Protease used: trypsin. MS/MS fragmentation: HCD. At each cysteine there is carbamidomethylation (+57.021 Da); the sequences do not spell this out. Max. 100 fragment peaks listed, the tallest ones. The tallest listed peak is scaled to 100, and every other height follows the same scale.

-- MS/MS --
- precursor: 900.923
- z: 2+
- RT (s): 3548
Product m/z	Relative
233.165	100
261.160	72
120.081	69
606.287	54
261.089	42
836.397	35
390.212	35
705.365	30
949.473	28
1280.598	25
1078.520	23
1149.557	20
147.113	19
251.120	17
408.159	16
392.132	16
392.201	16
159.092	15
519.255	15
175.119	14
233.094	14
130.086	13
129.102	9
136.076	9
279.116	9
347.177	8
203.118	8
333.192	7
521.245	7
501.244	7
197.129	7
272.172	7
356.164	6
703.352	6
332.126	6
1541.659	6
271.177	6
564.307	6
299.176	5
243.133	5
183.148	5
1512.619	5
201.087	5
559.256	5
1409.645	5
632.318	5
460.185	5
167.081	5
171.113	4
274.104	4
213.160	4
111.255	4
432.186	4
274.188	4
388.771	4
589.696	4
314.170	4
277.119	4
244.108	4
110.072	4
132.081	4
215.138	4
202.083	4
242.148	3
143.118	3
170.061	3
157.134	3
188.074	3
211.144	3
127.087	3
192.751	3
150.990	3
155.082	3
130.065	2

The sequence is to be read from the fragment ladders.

The precursor, m/z 900.923 with charge state 2+, has neutral mass 1799.831 Da.

y series, C-terminal end first, starting from the mass of water plus a proton (19.018):
y1 147.113: +128.095 = K
y2 333.192: +186.079 = W
y3 390.212: +57.020 = G
y4 519.255: +129.043 = E
y5 606.287: +87.032 = S
y6 705.365: +99.078 = V
y7 836.397: +131.032 = M
y8 949.473: +113.076 = L/I
y9 1078.520: +129.047 = E
y10 1149.557: +71.037 = A
y11 1280.598: +131.041 = M
y12 1409.645: +129.047 = E
From the last y ion up to MH+: 391.19 = a gap of unknown composition

The b-ion series, read from the N-terminus, with a start of 1.007 (one proton):
b2 261.160: +260.153 = possibly F + L/I (order not shown)
b3 392.201: +131.041 = M
b4 521.245: +129.044 = E

That gives {260.153}MEMAELMVSEGWK; these steps do not settle the rest. Mass does not tell L from I, so L stands for either.

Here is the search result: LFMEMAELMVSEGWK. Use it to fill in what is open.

260.153 = LF (calculated 260.152)
Whole peptide: calculated 1799.830 Da, measured 1799.831.

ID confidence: 99%
Peak labels:
233.165: a2
261.160: b2
120.081: Imm-F
606.287: y5
261.089: int. ME
836.397: y7
390.212: y3
705.365: y6
949.473: y8
1280.598: y11
1078.520: y9
1149.557: y10
147.113: y1
251.120: int. FM-CO
408.159: int. FME
392.132: int. MEM
392.201: b3
159.092: Imm-W
519.255: y4
233.094: int. ME-CO
130.086: y1-NH3
129.102: y1-H2O
279.116: int. FM
333.192: y2
521.245: b4
501.244: y4-H2O
332.126: int. EMA
243.133: int. EL
201.087: int. AE
1409.645: y12
460.185: int. SEGW
274.104: int. SEG
314.170: int. AEL
244.108: int. GW
215.138: int. EL-CO